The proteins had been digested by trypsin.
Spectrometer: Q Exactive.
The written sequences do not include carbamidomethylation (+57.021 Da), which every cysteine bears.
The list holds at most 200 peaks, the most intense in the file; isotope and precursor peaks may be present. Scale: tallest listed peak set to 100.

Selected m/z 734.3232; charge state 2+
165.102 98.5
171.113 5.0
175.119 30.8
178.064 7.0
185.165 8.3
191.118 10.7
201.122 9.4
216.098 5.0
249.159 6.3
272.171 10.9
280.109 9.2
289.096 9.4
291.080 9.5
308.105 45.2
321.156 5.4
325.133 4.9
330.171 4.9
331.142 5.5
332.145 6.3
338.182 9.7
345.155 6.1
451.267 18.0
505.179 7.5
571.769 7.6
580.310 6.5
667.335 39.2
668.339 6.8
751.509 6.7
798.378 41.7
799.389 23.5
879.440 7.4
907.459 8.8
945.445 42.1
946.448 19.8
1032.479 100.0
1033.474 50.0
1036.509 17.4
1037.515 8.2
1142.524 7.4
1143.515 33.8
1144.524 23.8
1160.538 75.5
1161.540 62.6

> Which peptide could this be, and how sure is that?
FCQSFMSELYR
Confidence: firm
Next best: none found

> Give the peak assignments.
1032.479 → y8
1160.538 → y9
1161.540 → y9 iso1
1033.474 → y8 iso1
308.105 → b2
945.445 → y7
798.378 → y6
667.335 → y5
1143.515 → y9-NH3
175.119 → y1
1144.524 → y9-NH3 iso1
946.448 → y7 iso1
451.267 → y3
338.182 → y2
289.096 → int(CQ)
280.109 → a2
571.769 → y9-H2O^2
505.179 → b4-H2O
1142.524 → y9-H2O
668.339 → y5 iso1
580.310 → y4
321.156 → y2-NH3
216.098 → int(QS)

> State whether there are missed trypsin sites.
No, none.